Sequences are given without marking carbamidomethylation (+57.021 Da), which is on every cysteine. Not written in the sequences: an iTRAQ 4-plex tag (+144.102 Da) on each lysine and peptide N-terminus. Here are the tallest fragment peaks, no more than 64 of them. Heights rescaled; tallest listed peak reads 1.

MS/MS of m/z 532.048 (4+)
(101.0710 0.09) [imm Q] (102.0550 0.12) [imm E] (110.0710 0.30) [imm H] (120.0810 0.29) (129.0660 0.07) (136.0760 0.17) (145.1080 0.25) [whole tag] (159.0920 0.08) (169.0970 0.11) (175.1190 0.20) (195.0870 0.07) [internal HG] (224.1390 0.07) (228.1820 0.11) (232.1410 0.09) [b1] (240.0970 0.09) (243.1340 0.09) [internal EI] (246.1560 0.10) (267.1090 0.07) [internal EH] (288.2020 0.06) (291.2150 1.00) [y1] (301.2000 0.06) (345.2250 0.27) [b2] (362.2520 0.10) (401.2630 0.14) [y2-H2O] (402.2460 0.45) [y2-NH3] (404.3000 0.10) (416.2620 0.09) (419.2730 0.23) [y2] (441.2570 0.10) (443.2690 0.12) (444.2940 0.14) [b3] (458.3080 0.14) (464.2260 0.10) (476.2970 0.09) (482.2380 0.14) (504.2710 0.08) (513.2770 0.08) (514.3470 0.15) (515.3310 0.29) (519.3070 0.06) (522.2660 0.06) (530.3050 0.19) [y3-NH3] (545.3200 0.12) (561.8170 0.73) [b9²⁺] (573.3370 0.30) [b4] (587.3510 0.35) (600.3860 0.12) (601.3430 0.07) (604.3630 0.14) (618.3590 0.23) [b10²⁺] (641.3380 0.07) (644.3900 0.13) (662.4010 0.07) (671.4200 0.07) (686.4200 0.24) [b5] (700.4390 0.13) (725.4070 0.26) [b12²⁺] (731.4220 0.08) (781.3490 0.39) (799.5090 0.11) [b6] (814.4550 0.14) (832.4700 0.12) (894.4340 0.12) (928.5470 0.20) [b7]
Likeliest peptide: SLVEIIEHGLVDEQQK (0.99)
Modified residues: only the fixed ones
Formula: C88[13C]6H157N23[15N]2O30
Calculated mass: 2124.1670 Da
Explained intensity: 51%
Bonds covered: 12 of 15
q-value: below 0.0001
Source protein: Splicing factor 3B subunit 1 (Sf3b1, Q99NB9)
Residues whose order the peaks leave open: H8-G9, V11-D12, E13-Q14

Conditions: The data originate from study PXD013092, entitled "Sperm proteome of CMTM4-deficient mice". This sample is of Mus musculus origin. Sample conditions: material: sperm; itraq mix: Cmtm4 knockout and wild type. Proteolysis: trypsin. MS/MS acquired on Q Exactive.